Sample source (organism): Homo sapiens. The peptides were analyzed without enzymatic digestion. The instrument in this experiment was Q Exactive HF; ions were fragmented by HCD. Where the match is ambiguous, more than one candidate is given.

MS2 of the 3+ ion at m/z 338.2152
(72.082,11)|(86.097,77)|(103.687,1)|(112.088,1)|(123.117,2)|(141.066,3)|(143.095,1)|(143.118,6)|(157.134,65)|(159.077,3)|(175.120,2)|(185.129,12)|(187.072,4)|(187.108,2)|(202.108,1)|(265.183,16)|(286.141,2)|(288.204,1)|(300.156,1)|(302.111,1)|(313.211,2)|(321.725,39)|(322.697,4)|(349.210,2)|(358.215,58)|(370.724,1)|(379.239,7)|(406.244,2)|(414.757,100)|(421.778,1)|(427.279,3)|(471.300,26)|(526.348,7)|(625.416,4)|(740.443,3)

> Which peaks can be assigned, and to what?
y2+ 288.204, y5++ 321.725, y6++ 379.239, y7++ 414.757, y8++ 471.300, b2+ 185.129, y3-NH3+ 427.279, y4-NH3+ 526.348, y5-NH3+ 625.416, y5-NH3++ 313.211, y6-NH3+ 740.443, y6-NH3++ 370.724, y7-NH3++ 406.244, a2+ 157.134, internal AD-CO 159.077, internal AD 187.072, internal ADV 286.141, internal LAD 300.156, imm V 72.082, imm L/I 86.097, imm R-NH3 112.088

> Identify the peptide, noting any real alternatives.
ALADVVRRL
Posterior probability: 0.99

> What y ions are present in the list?
y2, y5, y6, y7 and y8.

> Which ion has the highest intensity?
The peak at m/z 414.757 is the ion y7++, which here means the last 7 residues (ADVVRRL), charge 2+.

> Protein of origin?
Echinoderm microtubule-associated protein-like 1 (EML1, O00423), residues 58 to 66.

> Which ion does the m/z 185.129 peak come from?
You are looking at b2+ at m/z 185.129, which corresponds to the first 2 residues (AL), charge 1+.